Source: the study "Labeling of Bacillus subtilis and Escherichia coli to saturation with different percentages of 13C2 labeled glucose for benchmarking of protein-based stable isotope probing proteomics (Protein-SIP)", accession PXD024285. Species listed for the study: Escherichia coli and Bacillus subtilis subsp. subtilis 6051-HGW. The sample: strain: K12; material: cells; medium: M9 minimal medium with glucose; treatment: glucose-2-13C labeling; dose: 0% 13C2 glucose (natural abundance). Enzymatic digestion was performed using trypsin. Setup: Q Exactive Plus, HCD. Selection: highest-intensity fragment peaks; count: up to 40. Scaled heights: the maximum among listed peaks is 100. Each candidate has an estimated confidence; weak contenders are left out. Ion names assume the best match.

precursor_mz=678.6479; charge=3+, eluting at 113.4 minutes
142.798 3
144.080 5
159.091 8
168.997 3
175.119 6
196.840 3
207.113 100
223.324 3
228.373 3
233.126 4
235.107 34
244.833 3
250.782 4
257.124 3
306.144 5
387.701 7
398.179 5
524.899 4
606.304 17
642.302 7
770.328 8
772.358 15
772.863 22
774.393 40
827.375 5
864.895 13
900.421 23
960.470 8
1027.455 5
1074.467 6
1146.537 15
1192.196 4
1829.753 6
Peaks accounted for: y1 = 175.119 | y5 = 606.304 | y7 = 774.393 | y7^2+ = 387.701 | y8 = 960.470 | y10 = 1146.537 | y11^2+ = 642.302 | y13^2+ = 772.358 | y15^2+ = 864.895 | y16^2+ = 900.421 | b2 = 235.107 | b3 = 306.144 | b10 = 1074.467 | y14-H2O^2+ = 827.375 | a2 = 207.113 | internal-AGQ = 257.124 | internal-PYH = 398.179 | internal-PYHGEW = 770.328 | W immonium = 159.091 | y13^2+ isotope = 772.863
Match: SFAGQPYHGEWPAGTC(cam)IR (99%)
Modifications: carbamidomethylation on C16
Chemical formula: C91H128N26O26S
Intensity explained: 87%
Bonds covered: 9 of 17
Protein match: Molybdopterin molybdenumtransferase (moeA, P12281)
Position in protein: 80-97
Organism: Escherichia coli
Neutral mass: 2032.922 Da
Residues the ladder does not order: S1-F2, G4-Q5, P6-Y7, G9-E10, P12-A13, G14-I17